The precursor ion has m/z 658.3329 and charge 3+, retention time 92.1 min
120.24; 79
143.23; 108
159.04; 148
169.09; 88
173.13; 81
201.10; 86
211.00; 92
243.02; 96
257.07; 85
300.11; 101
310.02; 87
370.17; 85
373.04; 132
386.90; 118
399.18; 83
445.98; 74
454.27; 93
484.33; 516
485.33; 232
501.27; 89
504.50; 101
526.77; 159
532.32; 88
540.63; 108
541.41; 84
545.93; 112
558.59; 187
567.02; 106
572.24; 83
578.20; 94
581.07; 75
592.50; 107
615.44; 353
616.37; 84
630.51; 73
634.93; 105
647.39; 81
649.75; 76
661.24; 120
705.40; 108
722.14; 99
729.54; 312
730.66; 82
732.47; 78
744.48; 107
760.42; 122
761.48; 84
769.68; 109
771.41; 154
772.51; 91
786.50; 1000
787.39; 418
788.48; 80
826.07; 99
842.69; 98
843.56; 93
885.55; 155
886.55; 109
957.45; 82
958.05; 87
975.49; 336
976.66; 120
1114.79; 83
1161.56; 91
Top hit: AASVDGEMVDLVGNMPLVR
Est. probability: 99%
Alternatives: none close
PTMs: none | Molecular formula: C83H141N23O28S2 | Monoisotopic mass: 1971.9758 Da | Error: +0.6 ppm | Matched intensity: 43% | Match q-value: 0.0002 | Neutral mass: 1971.977 Da | Residues whose order the peaks leave open: S3-G6, M8-D10, P16-R19
Ion assignments: {"143.23": "b2", "484.33": "y4", "501.27": "b6", "615.44": "y5", "616.37": "y5 iso1", "630.51": "b7", "729.54": "y6", "730.66": "y6 iso1", "786.50": "y7", "787.39": "y7 iso1", "885.55": "y8", "886.55": "y8 iso1", "957.45": "b10-H2O", "975.49": "b10", "976.66": "b10 iso1"}

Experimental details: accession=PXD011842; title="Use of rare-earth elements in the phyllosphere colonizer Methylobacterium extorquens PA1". Organism of origin: Methylorubrum extorquens PA1. The sample: strain: PA1; material: bacterial cells. Cleavage enzyme: trypsin. Acquired on Orbitrap Fusion with HCD. The fragment scans are low resolution (about ±0.5 m/z).